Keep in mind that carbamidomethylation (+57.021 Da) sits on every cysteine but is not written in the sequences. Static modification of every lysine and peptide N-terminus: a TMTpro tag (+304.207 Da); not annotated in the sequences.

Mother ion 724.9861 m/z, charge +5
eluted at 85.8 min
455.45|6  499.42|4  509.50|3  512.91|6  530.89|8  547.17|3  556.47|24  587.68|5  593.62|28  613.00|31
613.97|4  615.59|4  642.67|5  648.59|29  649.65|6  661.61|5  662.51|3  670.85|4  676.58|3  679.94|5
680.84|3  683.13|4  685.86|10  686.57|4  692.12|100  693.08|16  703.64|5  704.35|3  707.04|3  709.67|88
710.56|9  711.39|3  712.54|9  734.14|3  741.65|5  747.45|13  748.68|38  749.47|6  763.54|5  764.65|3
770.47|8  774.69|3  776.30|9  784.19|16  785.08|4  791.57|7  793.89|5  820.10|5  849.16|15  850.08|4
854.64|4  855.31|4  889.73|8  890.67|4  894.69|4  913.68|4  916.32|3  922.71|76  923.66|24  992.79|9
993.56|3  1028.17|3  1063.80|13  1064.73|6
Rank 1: VADALTNAVAHVDDM[Oxidation]PNALSALSDLHAHK
Match probability: 0.99
Modified residues: oxidation on M15
Precursor mass error: +0.8 ppm
Matched intensity: 49%
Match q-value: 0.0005
Source protein: Hemoglobin subunit alpha (HBA1, P69905)
Protein positions: 63-91
Measured neutral mass: 3619.894 Da
Residues whose order the peaks leave open: V1-D14, P16-N17, S23-K29
Annotated peaks:
y10^2+ 692.12
b15^2+ 922.71
y11^2+ 748.68
y8^2+ 613.00
y9^2+ 648.59
y14^3+ 593.62
y7^2+ 556.47
y12^2+ 784.19
b14^2+ 849.16
b18^2+ 1063.80

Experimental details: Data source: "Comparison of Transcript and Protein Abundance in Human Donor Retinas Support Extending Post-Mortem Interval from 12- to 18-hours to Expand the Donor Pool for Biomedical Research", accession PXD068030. Sample source (organism): Homo sapiens. Sample details: material: retina (macular punch inferior to fovea); mixed in multiplex: post-mortem interval 12 h and 18 h, 7 donors; fraction: high pH fraction 29% acetonitrile. Proteins were cut into peptides with trypsin. Spectra were acquired by CID fragmentation; the instrument was Orbitrap Eclipse. Fragment masses are of low resolution, good to about 0.5 m/z.